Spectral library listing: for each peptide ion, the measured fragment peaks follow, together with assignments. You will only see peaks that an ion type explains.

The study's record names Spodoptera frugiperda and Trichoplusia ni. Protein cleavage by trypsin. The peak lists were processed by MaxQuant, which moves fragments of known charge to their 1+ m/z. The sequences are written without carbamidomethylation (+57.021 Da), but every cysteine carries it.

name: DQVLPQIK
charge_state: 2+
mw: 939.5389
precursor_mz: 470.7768
#Ion m/z,intensity,Annotation
129.102,82,y1-H2O
130.086,61,y1-NH3
147.113,105,y1
183.149,43,internal LP-CO
185.165,27,internal VL-CO
198.124,53,internal PQ-CO
211.144,83,internal LP
213.160,18,internal VL
216.098,59,a2
226.084,123,b2-H2O
226.119,569,internal PQ
227.066,232,b2-NH3
242.150,15,internal QI
242.186,32,y2-H2O
244.093,815,b2
260.197,233,y2
326.135,52,b3-NH3
339.203,324,internal LPQ
343.161,123,b3
370.245,49,y3-H2O
371.228,73,y3-NH3
388.256,59,y3
438.272,35,internal QVLP
452.285,47,internal LPQI
467.297,18,y4-H2O
468.282,18,y4-NH3
485.308,1000,y4
598.392,258,y5
697.460,157,y6
808.492,32,y7-NH3
$$$$
Certainty: 99%

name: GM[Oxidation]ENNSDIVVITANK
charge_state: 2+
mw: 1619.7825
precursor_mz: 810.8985
#Ion m/z,intensity,Annotation
129.102,328,y1-H2O
130.087,88,y1-NH3
141.066,203,b2-CH4SO
145.097,55,internal TA-CO
147.113,215,y1
155.082,60,internal TA-H2O
173.092,122,internal TA
187.144,79,internal IT-CO
197.129,123,internal IT-H2O
205.064,521,b2
213.160,57,internal IV
215.139,103,internal IT
226.083,64,internal EN-H2O
243.146,49,y2-H2O
244.093,55,internal EN
244.130,152,y2-NH3
261.156,525,y2
268.166,520,internal ITA-H2O
270.109,208,b3-CH4SO
277.086,102,internal M[Oxidation]E
286.177,89,internal ITA
328.187,73,internal DIV
332.193,392,y3
334.106,135,b3
384.152,58,b4-CH4SO
415.218,148,internal SDIV
427.255,54,internal DIVV
433.241,1000,y4
528.310,58,y5-H2O
545.164,58,b5-NH3
546.325,561,y5
645.393,424,y6
744.462,315,y7
857.545,134,y8
972.574,146,y9
1059.609,157,y10
1173.651,92,y11
1287.692,66,y12
$$$$
Certainty: 99%

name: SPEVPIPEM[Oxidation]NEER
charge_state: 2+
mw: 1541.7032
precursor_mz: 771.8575
#Ion m/z,intensity,Annotation
157.097,161,a2
167.081,35,b2-H2O
169.133,12,internal VP-CO
175.119,70,y1
183.149,124,internal PI-CO
185.092,345,b2
197.128,22,internal VP
199.107,38,internal PE-CO
201.123,32,internal EV-CO
211.144,44,internal PI
227.102,143,internal PE
229.118,35,internal EV
286.139,55,a3
296.124,178,b3-H2O
304.161,53,y2
314.134,1000,b3
326.170,83,internal PEV
385.207,202,a4
395.192,58,b4-H2O
413.203,147,b4
492.244,13,b5-H2O
510.255,21,b5
547.245,14,y4
630.282,46,y5-CH4SO
694.278,29,y5
823.318,14,y6
856.377,260,y7-CH4SO
903.352,18,y7-NH3
920.376,372,y7
969.460,31,y8-CH4SO
1033.458,24,y8
1066.514,943,y9-CH4SO
1112.500,38,y9-H2O
1130.512,528,y9
1165.582,41,y10-CH4SO
1229.580,28,y10
1294.627,24,y11-CH4SO
1358.622,12,y11
$$$$
Certainty: 99%

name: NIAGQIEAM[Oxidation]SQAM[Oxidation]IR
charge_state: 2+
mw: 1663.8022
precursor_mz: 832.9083
#Ion m/z,intensity,Annotation
175.119,265,y1
200.140,1000,a2
211.108,48,b2-NH3
228.135,669,b2
257.125,253,internal AGQ
282.144,83,b3-NH3
288.203,81,y2
299.172,317,b3
356.194,52,b4
370.210,51,internal IAGQ
467.224,54,b5-NH3
484.253,87,b5
506.276,91,y4
657.370,114,y6-CH4SO
721.368,152,y6
804.406,139,y7-CH4SO
868.408,110,y7
875.441,269,y8-CH4SO
939.440,92,y8
1004.483,450,y9-CH4SO
1068.484,243,y9
1117.569,251,y10-CH4SO
1302.648,199,y12-CH4SO
1366.648,66,y12
1373.687,161,y13-CH4SO
$$$$
Certainty: 99%